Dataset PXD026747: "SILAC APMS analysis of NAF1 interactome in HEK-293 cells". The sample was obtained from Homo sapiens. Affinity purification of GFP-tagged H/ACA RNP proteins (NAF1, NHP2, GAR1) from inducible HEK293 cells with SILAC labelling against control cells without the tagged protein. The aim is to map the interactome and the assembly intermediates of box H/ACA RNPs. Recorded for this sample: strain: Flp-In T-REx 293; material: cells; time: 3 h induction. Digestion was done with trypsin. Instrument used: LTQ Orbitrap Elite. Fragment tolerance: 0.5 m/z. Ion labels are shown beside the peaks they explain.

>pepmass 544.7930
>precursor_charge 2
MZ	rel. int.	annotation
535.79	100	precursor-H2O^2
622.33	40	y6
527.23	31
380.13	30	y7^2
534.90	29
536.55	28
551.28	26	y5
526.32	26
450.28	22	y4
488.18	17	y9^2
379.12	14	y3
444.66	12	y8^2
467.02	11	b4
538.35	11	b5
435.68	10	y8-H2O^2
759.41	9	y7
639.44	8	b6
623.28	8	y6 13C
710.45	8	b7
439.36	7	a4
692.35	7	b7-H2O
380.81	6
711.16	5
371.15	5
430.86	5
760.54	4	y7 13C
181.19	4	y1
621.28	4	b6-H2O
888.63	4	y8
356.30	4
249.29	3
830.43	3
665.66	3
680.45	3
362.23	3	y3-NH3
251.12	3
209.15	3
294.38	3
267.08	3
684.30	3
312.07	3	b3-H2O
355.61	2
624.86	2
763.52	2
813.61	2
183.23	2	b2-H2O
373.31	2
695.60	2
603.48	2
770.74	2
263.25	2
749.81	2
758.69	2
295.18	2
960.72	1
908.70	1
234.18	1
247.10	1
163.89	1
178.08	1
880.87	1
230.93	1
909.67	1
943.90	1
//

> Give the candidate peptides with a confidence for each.
1. LSEHATAPTR(+6) (99%)

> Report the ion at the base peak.
The annotation at m/z 535.79 is precursor-H2O^2, which stands for the whole peptide after loss of water.

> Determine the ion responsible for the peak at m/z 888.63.
The ion at m/z 888.63 is y8, corresponding to the last 8 residues (EHATAPTR), charge 1+.